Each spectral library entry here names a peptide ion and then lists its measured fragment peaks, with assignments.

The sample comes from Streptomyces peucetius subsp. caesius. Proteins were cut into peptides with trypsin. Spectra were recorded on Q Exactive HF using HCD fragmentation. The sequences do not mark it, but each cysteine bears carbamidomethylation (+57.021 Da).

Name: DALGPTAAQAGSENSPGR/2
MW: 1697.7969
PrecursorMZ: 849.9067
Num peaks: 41
175.118 125 y1
177.972 63
181.097 75
187.071 215 b2
226.119 149
232.140 71 y2
238.118 151 int(GPT-H2O)
252.131 72 int(PTA-H2O)
256.127 78 int(GPT)
257.449 55
270.144 206 int(PTA)
300.158 111 b3
301.519 212
309.154 73
326.169 82
327.169 100
329.195 291 y3
380.194 81
398.204 80
410.504 64
416.220 84 y4
515.247 70
530.269 90 y5
574.471 58
581.287 64
626.311 73 b7
659.308 83 y6
671.818 147 y14^2
678.144 87
746.335 107 y7
803.365 683 y8
874.403 671 y9
923.433 82
985.437 144 y10-NH3
1002.453 455 y10
1073.498 999 y11
1144.522 288 y12
1245.587 152 y13
1342.621 270 y14
1399.644 295 y15
1706.135 71
Assignment confidence: 0.99

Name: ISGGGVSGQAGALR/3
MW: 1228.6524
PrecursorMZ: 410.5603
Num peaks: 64
86.097 999 immonium L/I
101.071 133 immonium Q
102.055 189
110.072 271
112.087 76 immonium R-NH3
120.081 124
124.039 70
128.107 73
129.066 90
129.102 687
136.076 498
141.066 259
143.119 148
145.061 141
155.082 99
158.092 99 y1-NH3
159.077 307
162.087 82
171.114 91
171.321 74
173.093 93
173.128 284 a2
175.119 690 y1
186.087 68
187.071 182
201.089 74
201.123 128 b2
235.143 187
253.093 67
259.104 158 int(SGGG)
270.641 72
271.177 128 y2-NH3
288.203 112 y2
299.179 98
301.508 184
304.160 100
330.178 162
358.174 142
359.242 73 y3
366.207 100
372.186 92 b5
374.285 83
377.205 158
402.246 178
403.236 104
416.264 552 y4
441.211 68
443.261 101
453.238 71
473.349 67
474.266 167
487.299 564 y5
517.271 132
598.328 124 y6-NH3
603.310 223
616.341 136
621.305 87
651.347 137
672.372 138 y7
716.820 75
722.385 100
731.398 130
759.411 171 y8
891.568 72
Assignment confidence: 0.99

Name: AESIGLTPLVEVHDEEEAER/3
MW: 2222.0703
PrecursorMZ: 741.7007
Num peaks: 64
155.082 206
171.113 203 int(IG)
173.092 528 a2
173.129 517
175.119 449 y1
183.149 331 int(PL-CO)
191.117 100
199.072 90
201.087 808 b2
201.121 216
211.144 445 int(PL)
215.139 96 int(LT)
219.113 159
224.129 159
228.134 91
235.144 471
254.150 151 int(GLT-H2O)
258.146 213 int(SIG)
263.139 326
270.109 788 b3-H2O
272.160 152 int(GLT)
274.187 224
288.119 424 b3
290.149 209
301.513 105
310.214 212 int(PLV)
312.192 130 int(LTP)
355.196 101
375.197 110 y3
410.208 108
411.261 121 int(TPLV)
439.256 306 int(PLVE)
490.289 219
504.241 105 y4
538.320 139 int(PLVEV)
633.307 213
671.300 218 y11^2
704.353 304
728.347 104
743.450 999
762.326 233 y6
776.369 795 y13^2
799.427 136
819.375 474
826.894 208 y14^2
828.415 142
877.354 356 y7
882.515 207
911.940 107 y16^2
912.456 149
925.479 324
932.461 300
979.558 124
1003.500 400 y18-NH3^2
1014.410 655 y8
1074.538 244
1113.475 346 y9
1134.462 124
1221.604 238
1242.530 529 y10
1341.595 244 y11
1454.672 98 y12
1551.741 363 y13
1553.702 115
Assignment confidence: 0.99